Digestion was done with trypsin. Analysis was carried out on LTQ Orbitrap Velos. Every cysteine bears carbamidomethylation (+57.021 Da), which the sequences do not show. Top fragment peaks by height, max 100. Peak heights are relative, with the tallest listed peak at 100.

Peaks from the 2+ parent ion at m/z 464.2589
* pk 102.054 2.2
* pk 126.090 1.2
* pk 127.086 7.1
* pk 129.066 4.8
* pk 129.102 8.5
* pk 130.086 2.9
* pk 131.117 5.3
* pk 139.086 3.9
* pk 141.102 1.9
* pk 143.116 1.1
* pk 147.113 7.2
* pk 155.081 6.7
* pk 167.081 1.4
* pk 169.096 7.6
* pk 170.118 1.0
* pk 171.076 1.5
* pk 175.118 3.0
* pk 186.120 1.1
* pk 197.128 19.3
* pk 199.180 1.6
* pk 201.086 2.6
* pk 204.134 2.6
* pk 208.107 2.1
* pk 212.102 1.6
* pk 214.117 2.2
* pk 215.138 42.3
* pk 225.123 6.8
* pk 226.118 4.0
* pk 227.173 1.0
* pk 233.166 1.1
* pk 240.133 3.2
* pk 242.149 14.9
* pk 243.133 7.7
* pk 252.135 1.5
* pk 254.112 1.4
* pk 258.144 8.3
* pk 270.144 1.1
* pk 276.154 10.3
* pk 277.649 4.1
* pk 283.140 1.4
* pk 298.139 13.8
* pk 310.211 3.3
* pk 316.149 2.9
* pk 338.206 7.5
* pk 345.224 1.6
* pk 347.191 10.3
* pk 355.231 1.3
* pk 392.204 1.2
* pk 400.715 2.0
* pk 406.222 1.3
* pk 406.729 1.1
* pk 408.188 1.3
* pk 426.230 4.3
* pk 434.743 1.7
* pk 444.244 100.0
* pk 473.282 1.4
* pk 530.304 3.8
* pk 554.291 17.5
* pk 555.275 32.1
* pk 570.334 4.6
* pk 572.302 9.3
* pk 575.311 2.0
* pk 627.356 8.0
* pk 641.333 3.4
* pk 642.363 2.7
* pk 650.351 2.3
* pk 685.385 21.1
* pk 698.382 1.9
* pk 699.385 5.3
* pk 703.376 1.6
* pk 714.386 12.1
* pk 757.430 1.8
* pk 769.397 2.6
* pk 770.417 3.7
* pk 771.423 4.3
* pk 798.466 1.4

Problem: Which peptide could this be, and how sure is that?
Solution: {"EIIQPAEK": 0.99}

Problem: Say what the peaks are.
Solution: 102.054 a1, 129.102 y1-H2O, 130.086 y1-NH3, 141.102 internal PA-CO, 147.113 y1, 169.096 internal PA, 199.180 internal II-CO, 201.086 internal AE, 215.138 a2, 225.123 b2-H2O, 226.118 internal QP, 227.173 internal II, 242.149 internal IQ, 243.133 b2, 258.144 y2-H2O, 276.154 y2, 277.649 y5-H2O^2+, 298.139 internal PAE, 338.206 b3-H2O, 347.191 y3, 355.231 internal IIQ, 426.230 y4-H2O, 444.244 y4, 554.291 y5-H2O, 555.275 y5-NH3, 572.302 y5, 685.385 y6, 798.466 y7

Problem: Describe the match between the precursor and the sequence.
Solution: The error is -4.4 ppm relative to the theoretical m/z of 464.2609.

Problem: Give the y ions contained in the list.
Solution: y1, y2, y3, y4, y5, y6 and y7.

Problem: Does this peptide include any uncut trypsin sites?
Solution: Zero missed sites.